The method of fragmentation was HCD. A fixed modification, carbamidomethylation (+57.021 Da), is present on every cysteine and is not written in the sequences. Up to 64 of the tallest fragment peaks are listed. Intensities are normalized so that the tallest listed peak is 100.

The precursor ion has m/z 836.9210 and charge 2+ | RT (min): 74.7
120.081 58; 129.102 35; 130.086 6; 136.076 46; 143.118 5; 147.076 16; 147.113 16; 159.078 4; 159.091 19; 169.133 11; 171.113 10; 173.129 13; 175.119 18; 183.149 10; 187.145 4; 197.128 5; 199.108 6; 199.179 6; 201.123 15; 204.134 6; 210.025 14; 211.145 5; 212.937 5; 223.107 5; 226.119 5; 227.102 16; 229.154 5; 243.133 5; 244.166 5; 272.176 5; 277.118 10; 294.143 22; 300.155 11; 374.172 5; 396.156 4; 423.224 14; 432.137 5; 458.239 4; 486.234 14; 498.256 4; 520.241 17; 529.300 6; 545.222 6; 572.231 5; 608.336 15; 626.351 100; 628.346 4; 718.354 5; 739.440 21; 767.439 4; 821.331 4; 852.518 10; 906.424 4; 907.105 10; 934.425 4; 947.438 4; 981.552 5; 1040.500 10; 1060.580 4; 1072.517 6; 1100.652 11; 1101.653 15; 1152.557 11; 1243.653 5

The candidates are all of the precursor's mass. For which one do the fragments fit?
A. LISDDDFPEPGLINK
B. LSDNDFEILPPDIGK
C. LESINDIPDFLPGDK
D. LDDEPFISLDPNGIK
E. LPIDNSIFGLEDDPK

B
Count the b and y ions that match: 1 for A, 12 for B, 3 for C, 1 for D and 3 for E.

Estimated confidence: 0.99
Assignments: 147.11 y(1), 204.13 y(2), 529.30 y(5), 626.35 y(6), 739.44 y(7), 852.52 y(8), 981.55 y(9), 1243.65 y(11), 201.12 b(2), 545.22 b(5), 821.33 b(7), 934.43 b(8), 129.10 y(1)-H2O, 130.09 y(1)-NH3, 608.34 y(6)-H2O, 173.13 a(2), 906.42 a(8), 423.22 int. LPPD, 432.14 int. SDND, 120.08 immonium F